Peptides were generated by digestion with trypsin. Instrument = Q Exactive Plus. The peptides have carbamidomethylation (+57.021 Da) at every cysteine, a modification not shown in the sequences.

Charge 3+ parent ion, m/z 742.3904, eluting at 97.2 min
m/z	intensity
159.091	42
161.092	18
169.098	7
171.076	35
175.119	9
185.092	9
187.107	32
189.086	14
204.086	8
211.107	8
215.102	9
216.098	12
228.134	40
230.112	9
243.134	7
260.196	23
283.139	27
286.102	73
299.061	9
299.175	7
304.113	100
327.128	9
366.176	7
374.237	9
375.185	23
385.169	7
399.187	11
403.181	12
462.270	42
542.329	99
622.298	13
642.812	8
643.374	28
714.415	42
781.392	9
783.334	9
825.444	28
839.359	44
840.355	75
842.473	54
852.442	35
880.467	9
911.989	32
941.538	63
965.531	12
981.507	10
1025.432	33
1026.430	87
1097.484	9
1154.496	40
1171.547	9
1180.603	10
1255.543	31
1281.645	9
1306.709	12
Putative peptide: STDVTTWKDHLVQATPANLK (99%)
Modifications: none
Elemental formula: C98H157N27O32
Precursor error: +0.3 ppm
Explained intensity: 65%
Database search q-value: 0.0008
Peak identities:
- 159.091: imm(W)
- 161.092: a(2)
- 169.098: int(PA)
- 171.076: b(2)-H2O
- 187.107: int(DV-CO)
- 189.086: b(2)
- 215.102: int(DV)
- 228.134: int(VQ)
- 260.196: y(2)
- 283.139: int(PAN)
- 286.102: b(3)-H2O
- 304.113: b(3)
- 366.176: int(DHL)
- 374.237: y(3)
- 375.185: a(4)
- 385.169: b(4)-H2O
- 403.181: b(4)
- 462.270: y(9)-H2O²⁺
- 542.329: y(5)
- 642.812: b(11)²⁺
- 643.374: y(6)
- 714.415: y(7)
- 825.444: y(8)-NH3
- 842.473: y(8)
- 911.989: y(16)²⁺
- 941.538: y(9)
- 1154.496: b(10)-NH3
- 1306.709: y(12)